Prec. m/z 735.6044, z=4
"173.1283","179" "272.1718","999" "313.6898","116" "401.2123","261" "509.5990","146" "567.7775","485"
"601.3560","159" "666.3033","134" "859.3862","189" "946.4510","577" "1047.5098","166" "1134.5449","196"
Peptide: VTGTHFKPSTSGSSSSSGLSTGSGTKDEPR (confidence 0.60)
Identified fragments: a_2 173.1283; y_2 272.1718; y_3 401.2123; y_11++ 567.7775; y_9 946.4510; y_10 1047.5098; y_11 1134.5449

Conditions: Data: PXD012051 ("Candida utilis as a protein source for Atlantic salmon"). Material from Salmo salar was analysed. The sample: material: blood plasma. The proteins were cleaved with trypsin. Run on Q Exactive.